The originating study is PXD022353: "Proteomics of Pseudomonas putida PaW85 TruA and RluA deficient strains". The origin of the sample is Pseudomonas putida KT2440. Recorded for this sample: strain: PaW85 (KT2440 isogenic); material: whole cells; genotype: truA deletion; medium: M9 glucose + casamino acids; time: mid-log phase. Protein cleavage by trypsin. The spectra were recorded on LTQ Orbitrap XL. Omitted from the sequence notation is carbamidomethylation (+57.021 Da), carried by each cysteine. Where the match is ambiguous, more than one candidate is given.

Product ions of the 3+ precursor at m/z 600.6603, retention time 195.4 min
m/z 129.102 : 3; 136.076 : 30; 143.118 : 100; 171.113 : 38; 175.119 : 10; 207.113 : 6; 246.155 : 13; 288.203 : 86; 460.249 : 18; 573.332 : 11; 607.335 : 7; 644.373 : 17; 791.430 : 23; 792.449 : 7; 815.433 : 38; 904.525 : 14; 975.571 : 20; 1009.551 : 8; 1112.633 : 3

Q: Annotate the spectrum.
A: 175.12 is y1, 288.20 is y2, 460.25 is y4, 573.33 is y5, 644.37 is y6, 791.43 is y7, 904.53 is y8, 975.57 is y9, 1112.63 is y10, 607.34 is y11^2+, 815.43 is y15^2+, 171.11 is b2, 1009.55 is b10, 143.12 is a2

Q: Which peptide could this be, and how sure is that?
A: AVSTLDTHALFALGDLR [0.99]

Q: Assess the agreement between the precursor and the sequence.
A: Calc. m/z 600.6599, error +0.7 ppm.

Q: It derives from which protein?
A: Uncharacterized protein (PP_2223, Q88KR7), residues 22 to 38.